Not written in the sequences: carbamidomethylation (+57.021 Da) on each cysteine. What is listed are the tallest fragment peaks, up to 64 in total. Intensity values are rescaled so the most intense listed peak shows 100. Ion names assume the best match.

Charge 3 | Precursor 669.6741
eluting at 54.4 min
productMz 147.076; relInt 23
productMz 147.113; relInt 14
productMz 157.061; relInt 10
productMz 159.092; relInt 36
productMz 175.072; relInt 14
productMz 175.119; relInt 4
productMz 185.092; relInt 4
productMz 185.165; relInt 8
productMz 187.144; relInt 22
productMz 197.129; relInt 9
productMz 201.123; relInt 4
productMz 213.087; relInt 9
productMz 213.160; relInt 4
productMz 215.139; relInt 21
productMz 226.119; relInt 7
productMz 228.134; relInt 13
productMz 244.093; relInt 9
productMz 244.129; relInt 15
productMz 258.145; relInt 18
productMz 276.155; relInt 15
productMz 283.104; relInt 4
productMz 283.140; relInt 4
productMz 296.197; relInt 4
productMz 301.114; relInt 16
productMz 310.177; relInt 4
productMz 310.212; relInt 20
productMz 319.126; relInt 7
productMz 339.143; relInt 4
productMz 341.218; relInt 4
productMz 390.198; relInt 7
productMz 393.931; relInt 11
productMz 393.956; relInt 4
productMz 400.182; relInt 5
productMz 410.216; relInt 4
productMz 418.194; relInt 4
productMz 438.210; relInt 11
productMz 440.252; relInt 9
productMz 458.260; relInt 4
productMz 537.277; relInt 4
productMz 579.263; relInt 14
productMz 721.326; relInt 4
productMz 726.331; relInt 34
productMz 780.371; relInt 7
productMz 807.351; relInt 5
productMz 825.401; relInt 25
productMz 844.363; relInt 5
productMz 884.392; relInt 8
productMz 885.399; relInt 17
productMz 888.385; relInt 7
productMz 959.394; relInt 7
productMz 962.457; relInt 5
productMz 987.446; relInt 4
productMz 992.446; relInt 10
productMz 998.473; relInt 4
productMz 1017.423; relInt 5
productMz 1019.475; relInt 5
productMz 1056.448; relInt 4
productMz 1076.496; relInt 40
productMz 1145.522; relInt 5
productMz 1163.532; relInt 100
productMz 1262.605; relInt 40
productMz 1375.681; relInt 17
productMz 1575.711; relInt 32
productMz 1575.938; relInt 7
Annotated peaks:
mz,ion
147.113,y1
276.155,y2
579.263,y5
726.331,y6
825.401,y7
962.457,y8
1019.475,y9
1076.496,y10
1163.532,y11
1262.605,y12
1375.681,y13
175.072,b2
319.126,b4
418.194,b5
258.145,y2-H2O
1145.522,y11-H2O
157.061,b2-H2O
244.093,b3-H2O
301.114,b4-H2O
400.182,b5-H2O
147.076,a2
390.198,a5
185.165,VL-CO internal
187.144,LT-CO internal
197.129,LT-H2O internal
213.160,VL internal
215.139,LT internal
226.119,SGV-H2O internal
244.129,SGV internal
339.143,SGGH internal
Likeliest peptide: SSSGVLTLVSGGHVFSTDEK
Certainty: near certain, 99%
Explained intensity: 65%
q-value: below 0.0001
Order not shown by the fragments: S3-G4, L6-T7, S16-D18

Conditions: Source species: Schistosoma mansoni. Peptides were generated by digestion with trypsin.